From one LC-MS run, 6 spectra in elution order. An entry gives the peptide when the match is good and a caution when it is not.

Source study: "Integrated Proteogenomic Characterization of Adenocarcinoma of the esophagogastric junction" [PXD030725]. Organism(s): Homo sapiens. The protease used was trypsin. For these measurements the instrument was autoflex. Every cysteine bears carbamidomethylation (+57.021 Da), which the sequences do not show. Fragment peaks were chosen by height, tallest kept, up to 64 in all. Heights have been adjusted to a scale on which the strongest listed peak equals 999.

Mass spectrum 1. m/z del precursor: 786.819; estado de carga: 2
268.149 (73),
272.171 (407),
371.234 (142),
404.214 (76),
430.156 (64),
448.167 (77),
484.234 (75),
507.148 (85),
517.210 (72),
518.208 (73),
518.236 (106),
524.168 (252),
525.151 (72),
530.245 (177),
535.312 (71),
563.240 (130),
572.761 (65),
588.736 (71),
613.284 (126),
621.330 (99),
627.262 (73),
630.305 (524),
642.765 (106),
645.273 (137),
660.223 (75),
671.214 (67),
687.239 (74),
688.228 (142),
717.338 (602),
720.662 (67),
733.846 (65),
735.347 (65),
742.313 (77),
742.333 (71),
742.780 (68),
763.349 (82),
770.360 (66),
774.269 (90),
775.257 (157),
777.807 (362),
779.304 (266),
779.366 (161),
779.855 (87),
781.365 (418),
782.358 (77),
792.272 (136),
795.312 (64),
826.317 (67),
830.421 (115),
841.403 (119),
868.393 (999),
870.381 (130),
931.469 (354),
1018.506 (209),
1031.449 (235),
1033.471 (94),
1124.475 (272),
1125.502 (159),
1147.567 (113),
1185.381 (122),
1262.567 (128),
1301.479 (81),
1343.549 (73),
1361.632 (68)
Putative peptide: DNGN[Ammonia-loss]GTYSCSYVPR
Conf.: 0.45
Other possibilities: DN[Ammonia-loss]GNGTYSCSYVPR (confidence 0.25)
The fragments leave the site open.
Peak assignments (best match): y2 = 272.171; y3 = 371.234; y5 = 621.330; y6 = 781.365; y7 = 868.393; y8 = 1031.449; y12 = 1343.549; b8 = 792.272; b12 = 1301.479; y6-H2O = 763.349; b6-H2O = 524.168; b6-NH3 = 525.151; b7-H2O = 687.239; b7-NH3 = 688.228; b8-H2O = 774.269; b8-NH3 = 775.257; b11-NH3 = 1185.381; p-H2O++ = 777.807

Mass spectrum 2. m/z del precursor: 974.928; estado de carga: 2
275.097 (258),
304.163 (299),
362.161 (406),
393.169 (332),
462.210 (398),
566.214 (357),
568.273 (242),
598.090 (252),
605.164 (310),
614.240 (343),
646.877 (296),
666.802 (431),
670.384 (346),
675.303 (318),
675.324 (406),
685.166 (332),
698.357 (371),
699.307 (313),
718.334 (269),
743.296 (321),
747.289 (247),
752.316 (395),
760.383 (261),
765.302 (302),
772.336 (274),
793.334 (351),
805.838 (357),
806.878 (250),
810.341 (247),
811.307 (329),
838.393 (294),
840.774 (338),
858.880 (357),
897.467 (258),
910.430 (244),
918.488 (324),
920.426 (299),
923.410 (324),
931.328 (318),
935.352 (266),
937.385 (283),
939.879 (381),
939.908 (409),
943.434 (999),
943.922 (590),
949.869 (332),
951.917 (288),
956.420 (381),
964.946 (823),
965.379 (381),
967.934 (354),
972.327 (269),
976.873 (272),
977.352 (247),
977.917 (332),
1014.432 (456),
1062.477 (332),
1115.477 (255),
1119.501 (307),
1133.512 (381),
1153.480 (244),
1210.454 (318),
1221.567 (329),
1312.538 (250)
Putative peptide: YQVM[Oxidation]VN[Deamidated]GQSSYTFDHR
Conf.: 0.40
Peak assignments: y5 = 675.324; y6 = 838.393; y11 = 1312.538; b6 = 752.316

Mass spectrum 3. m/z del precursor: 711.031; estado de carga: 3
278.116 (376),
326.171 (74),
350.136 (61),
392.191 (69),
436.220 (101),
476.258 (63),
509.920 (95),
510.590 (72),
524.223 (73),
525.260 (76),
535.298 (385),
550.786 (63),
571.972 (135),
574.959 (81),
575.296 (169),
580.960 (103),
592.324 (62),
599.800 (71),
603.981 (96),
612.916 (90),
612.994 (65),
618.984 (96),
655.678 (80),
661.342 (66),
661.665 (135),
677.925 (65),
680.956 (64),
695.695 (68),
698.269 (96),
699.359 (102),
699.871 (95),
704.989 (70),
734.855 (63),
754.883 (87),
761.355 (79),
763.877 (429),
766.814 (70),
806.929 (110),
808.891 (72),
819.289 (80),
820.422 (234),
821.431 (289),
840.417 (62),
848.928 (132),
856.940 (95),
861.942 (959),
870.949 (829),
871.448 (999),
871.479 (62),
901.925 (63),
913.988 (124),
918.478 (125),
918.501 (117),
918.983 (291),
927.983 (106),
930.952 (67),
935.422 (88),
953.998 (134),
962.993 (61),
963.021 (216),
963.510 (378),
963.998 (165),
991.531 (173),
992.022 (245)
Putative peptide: LGQHVPTLHPTSEELTIAGM
Conf.: 0.90
Modified residues: none
Monoisotopic mass: 2130.0779 Da
Specificity: one end was not made by the enzyme
Order not fixed by the main ion series: L1-V5, P6-E13
Peak assignments: y3 = 278.116; b5 = 535.298; b13++ = 699.359; b14++ = 763.877; b15++ = 820.422; b16++ = 870.949; b18++ = 963.021; b19++ = 991.531; b14-H2O++ = 754.883; b16-H2O++ = 861.942; b17-H2O++ = 918.478; b17-NH3++ = 918.983; b18-H2O++ = 953.998; b16++ M+1 = 871.448

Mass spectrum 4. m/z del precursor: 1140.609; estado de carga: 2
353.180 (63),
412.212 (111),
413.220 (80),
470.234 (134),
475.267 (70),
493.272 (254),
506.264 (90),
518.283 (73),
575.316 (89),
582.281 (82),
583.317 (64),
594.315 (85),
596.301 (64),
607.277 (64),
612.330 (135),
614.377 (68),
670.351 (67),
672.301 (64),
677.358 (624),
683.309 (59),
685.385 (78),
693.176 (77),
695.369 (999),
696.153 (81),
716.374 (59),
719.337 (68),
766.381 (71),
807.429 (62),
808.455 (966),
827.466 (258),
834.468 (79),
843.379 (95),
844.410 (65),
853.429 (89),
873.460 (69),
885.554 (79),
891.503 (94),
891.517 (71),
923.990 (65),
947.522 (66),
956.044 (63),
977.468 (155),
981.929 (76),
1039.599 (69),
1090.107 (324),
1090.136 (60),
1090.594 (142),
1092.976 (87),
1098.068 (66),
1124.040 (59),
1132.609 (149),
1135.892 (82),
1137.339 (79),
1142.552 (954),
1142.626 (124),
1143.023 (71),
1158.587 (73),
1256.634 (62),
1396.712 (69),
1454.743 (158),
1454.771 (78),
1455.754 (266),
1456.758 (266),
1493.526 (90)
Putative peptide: [Delta:H(2)C(2)]-LGQSVTTIPTVGFNVETVTYK
Conf.: 0.40
Peak assignments: y11 = 1256.634; y13 = 1454.743; b4 = 412.212; b6 = 612.330; y12-H2O++ = 670.351; b5-H2O = 493.272; b6-H2O = 594.315; b7-H2O = 695.369; b8-H2O = 808.455; y13 M+1 = 1455.754; y13 M+2 = 1456.758

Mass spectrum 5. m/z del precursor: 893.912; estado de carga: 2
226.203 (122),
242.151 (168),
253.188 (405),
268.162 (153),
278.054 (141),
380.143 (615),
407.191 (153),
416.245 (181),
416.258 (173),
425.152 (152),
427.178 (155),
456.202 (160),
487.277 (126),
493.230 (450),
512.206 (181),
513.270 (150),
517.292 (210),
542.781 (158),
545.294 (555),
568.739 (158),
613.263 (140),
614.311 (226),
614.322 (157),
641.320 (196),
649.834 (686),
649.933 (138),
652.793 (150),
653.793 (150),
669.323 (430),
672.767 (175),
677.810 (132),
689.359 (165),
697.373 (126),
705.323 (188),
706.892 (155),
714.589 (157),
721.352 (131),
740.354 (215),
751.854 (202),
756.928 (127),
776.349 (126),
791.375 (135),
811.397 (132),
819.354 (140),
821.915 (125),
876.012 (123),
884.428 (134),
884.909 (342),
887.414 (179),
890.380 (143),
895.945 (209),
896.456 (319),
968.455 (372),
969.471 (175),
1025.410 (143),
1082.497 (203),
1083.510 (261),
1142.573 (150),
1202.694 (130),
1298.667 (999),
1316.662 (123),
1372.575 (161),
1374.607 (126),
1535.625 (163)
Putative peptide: [Delta:H(2)C(2)]-LLYECNPMAYVMEK
Conf.: 0.90
Modified residues: an acetaldehyde adduct on the N-terminus
Monoisotopic mass: 1785.8140 Da
Protein match: Fructose-1,6-bisphosphatase 1 (FBP1, P09467)
Order not fixed by the main ion series: L1-L2, P7-M8, Y10-V11, M12-K14
Peak assignments: y3 = 407.191; y5 = 669.323; y6 = 740.354; y8 = 968.455; y9 = 1082.497; b2 = 253.188; b3 = 416.258; b4 = 545.294; b5 = 705.323; b6 = 819.354; y10-NH3++ = 613.263; a6 = 791.375; p-H2O++ = 884.909; y9 M+1 = 1083.510

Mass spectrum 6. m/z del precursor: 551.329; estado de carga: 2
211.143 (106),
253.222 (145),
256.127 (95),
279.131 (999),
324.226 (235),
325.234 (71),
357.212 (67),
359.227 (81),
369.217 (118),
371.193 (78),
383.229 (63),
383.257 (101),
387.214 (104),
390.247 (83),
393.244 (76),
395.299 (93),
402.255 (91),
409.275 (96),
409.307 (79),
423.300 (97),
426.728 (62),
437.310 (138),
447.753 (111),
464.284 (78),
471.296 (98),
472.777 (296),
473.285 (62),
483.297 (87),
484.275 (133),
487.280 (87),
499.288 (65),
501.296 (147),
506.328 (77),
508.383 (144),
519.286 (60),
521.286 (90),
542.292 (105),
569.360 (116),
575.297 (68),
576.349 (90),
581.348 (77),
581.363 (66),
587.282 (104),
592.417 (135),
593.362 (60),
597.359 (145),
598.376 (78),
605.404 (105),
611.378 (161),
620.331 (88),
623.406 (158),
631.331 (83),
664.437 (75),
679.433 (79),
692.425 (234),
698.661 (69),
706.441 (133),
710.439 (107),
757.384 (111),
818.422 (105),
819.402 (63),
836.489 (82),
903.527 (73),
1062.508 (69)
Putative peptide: VSSLPLLLPY
Conf.: 0.70
Peak assignments: y2 = 279.131; b5 = 484.275; b6 = 597.359; b7 = 710.439; b3-H2O = 256.127; b4-H2O = 369.217; b7-H2O = 692.425; int(LPL) = 324.226; int(LPLL) = 437.310